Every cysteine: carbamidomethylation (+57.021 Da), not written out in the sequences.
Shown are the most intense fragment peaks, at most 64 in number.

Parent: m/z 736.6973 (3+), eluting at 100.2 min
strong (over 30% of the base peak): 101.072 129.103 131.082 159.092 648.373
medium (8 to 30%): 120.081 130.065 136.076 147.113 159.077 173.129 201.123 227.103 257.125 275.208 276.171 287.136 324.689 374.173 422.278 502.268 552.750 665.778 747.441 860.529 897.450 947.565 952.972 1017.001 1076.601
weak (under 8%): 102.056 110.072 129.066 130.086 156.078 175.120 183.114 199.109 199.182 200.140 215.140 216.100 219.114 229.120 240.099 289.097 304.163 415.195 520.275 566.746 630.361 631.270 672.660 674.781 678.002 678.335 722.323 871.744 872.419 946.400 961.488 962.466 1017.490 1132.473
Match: SAQQCQDKWESLVPEFKK
Confidence: near certain, 99%
PTMs: only the fixed ones
Matched intensity: 81%
Backbone bonds with an ion: 12 of 17
Neutral mass: 2207.070 Da
Order not shown by the fragments: S1-A2, C5-K8, P14-E15
Annotation: 147.113 [y1], 275.208 [y2], 422.278 [y3], 648.373 [y5], 324.689 [y5++], 747.441 [y6], 860.529 [y7], 947.565 [y8], 1076.601 [y9], 897.450 [y14++], 961.488 [y15++], 159.077 [b2], 287.136 [b3], 415.195 [b4], 946.400 [b8], 566.746 [b9++], 631.270 [b10++], 674.781 [b11++], 129.103 [y1-H2O], 130.086 [y1-NH3], 630.361 [y5-H2O], 952.972 [y15-NH3++], 1017.001 [y16-NH3++], 665.778 [b11-H2O++], 722.323 [b12-H2O++], 131.082 [a2], 173.129 [SL-CO internal], 183.114 [SL-H2O internal], 199.109 [PE-CO internal], 201.123 [SL internal], 227.103 [PE internal], 257.125 [QQ internal], 276.171 [FK internal], 289.097 [QC internal], 374.173 [PEF internal], 502.268 [PEFK internal], 101.072 [immonium Q], 102.056 [immonium E], 120.081 [immonium F], 159.092 [immonium W]

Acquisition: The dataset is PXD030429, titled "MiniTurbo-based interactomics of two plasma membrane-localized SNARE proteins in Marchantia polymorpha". The specimen is from Marchantia polymorpha. Protein digestion was performed with trypsin. Spectra were recorded on Q Exactive using HCD fragmentation.